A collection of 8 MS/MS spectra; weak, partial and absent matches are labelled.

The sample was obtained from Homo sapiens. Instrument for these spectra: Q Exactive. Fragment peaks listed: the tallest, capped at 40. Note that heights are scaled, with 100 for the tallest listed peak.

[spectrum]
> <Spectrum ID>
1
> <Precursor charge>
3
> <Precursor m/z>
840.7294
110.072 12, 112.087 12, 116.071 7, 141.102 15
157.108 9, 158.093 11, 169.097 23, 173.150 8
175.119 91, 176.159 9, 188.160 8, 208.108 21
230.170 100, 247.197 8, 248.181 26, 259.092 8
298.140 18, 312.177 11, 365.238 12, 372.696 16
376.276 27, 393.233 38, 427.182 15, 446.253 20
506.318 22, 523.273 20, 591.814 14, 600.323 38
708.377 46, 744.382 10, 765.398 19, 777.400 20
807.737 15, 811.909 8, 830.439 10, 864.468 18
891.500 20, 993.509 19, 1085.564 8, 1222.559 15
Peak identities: {"110.07": "Imm-H", "112.09": "Imm-R-17", "141.10": "PA-28 internal", "157.11": "y1-18", "158.09": "y1-17", "169.10": "PA internal", "175.12": "y1", "230.17": "intact tag", "312.18": "y2", "365.24": "a1", "393.23": "b1", "506.32": "b2", "523.27": "y4", "591.81": "y11-17^2", "600.32": "y11^2", "708.38": "b4", "765.40": "b5", "807.74": "precursor-98^3", "830.44": "y7-17", "864.47": "b6", "993.51": "b7", "1085.56": "y10-17", "1222.56": "b9-98"}
Match: (+229.16)-YISDGVEC(+57.02)S(+79.97)PPASPARPNHR via the M+1 peak
P(correct): 99%
Bonds covered: 10 of 19

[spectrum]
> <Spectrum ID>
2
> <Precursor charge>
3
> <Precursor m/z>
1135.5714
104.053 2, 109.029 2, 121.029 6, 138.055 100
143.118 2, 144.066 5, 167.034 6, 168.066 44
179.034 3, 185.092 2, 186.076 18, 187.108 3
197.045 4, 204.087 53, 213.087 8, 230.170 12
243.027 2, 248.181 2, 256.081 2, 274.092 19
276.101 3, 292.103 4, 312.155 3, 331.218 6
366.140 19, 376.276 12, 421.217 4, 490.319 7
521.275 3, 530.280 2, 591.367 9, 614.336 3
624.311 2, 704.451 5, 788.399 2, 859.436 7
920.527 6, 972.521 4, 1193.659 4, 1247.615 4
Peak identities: none
Match: not identified

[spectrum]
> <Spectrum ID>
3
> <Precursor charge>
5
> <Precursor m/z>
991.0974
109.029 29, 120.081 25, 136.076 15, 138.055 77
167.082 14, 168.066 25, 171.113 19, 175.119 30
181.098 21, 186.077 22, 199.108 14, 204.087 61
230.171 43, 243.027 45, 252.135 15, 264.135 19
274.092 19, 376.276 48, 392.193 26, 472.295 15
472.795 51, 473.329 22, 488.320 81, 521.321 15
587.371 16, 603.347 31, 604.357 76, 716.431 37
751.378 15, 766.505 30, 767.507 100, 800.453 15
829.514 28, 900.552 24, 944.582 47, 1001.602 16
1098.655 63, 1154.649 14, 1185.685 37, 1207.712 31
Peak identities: none
Match: not identified

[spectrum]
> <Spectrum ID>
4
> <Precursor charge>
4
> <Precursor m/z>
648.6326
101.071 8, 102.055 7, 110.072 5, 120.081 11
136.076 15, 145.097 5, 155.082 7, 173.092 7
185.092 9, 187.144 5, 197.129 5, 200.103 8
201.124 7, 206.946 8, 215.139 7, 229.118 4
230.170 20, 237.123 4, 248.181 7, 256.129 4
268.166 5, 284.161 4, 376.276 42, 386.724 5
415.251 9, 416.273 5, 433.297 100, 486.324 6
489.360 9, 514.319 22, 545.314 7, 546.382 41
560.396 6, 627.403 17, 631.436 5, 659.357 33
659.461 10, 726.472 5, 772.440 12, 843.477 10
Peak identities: {"101.07": "Imm-Q", "102.06": "Imm-E", "145.10": "AT-28 internal", "155.08": "AT-18 internal", "173.09": "AT internal", "187.14": "TL-28 internal", "197.13": "TL-18 internal", "200.10": "AQ internal", "201.12": "SL internal", "215.14": "TL internal", "229.12": "VE internal", "230.17": "intact tag", "376.28": "y1", "415.25": "LTSL internal", "416.27": "b2", "433.30": "y2", "486.32": "y7^2", "545.31": "b3", "546.38": "y3", "659.36": "b4", "659.46": "y4", "772.44": "b5", "843.48": "b6"}
Match: (+229.16)-SVENLATATTTLTSLAQLLGK(+229.16) via the M+1 peak
P(correct): 99%
Bonds covered: 10 of 20

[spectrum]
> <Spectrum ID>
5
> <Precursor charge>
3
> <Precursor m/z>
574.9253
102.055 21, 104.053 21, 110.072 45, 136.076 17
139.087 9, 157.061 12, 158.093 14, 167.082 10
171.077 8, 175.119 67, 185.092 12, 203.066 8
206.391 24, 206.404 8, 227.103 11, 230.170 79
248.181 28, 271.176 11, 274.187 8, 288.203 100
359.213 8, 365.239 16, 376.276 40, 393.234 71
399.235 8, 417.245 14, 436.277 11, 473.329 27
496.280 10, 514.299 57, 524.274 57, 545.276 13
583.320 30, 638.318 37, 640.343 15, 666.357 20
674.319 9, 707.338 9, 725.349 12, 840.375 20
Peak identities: {"102.06": "Imm-E", "104.05": "Imm-M", "136.08": "Imm-Y", "158.09": "y1-17", "175.12": "y1", "203.07": "SD internal", "227.10": "PE internal", "230.17": "intact tag", "271.18": "y2-17", "288.20": "y2", "365.24": "a1", "393.23": "b1", "399.24": "y3-18", "417.25": "y3", "496.28": "a2", "514.30": "y4", "524.27": "b2", "583.32": "y5-98", "638.32": "b3", "707.34": "b4-18", "725.35": "b4", "840.38": "b5"}
Match: (+229.16)-YMNSDTTS(+79.97)PELR
P(correct): 95%
Precursor error: +0.4 ppm | Bonds covered: 9 of 11

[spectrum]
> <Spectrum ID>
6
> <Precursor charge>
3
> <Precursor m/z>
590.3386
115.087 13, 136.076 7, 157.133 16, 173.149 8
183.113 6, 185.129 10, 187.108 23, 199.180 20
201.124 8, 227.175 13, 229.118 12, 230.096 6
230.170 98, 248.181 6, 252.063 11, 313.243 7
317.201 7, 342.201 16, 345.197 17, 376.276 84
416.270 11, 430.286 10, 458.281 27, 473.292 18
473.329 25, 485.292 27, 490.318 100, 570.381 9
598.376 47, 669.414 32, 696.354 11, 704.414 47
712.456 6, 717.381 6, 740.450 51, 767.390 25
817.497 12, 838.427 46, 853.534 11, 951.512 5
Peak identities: none
Match: no reliable match

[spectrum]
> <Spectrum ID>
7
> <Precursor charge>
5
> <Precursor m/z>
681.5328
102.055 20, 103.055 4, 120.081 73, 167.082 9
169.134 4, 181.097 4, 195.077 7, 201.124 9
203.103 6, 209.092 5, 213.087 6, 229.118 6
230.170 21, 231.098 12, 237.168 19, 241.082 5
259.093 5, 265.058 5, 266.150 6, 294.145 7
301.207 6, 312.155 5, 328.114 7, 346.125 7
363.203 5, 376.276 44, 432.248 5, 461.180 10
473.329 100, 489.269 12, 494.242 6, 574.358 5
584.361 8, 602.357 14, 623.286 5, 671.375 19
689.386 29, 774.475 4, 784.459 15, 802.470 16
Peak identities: none
Match: unknown

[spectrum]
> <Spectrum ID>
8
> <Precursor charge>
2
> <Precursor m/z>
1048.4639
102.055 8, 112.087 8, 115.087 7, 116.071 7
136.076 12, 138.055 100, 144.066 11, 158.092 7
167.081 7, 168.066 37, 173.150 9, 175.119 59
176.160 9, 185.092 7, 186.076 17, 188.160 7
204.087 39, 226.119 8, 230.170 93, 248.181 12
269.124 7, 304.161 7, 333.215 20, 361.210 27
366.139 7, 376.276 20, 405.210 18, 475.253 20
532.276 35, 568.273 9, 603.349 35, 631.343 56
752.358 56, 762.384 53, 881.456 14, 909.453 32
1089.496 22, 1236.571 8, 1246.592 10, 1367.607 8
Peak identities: {"102.06": "Imm-E", "112.09": "Imm-R-17", "136.08": "Imm-Y", "158.09": "y1-17", "167.08": "PS-18 internal", "175.12": "y1", "185.09": "PS internal", "230.17": "intact tag", "269.12": "PGN internal", "304.16": "y2", "333.22": "a1", "361.21": "b1", "405.21": "y3", "475.25": "b2", "532.28": "b3", "568.27": "y4", "603.35": "a4", "631.34": "b4", "752.36": "y6", "762.38": "b5", "881.46": "a6", "909.45": "b6", "1089.50": "y10-98", "1236.57": "y11-98", "1246.59": "b10-98", "1367.61": "y12-98"}
Match: (+229.16)-MNGVMFPGNS(+79.97)PSYTER
P(correct): 98%
Precursor error: +1.2 ppm | Bonds covered: 11 of 15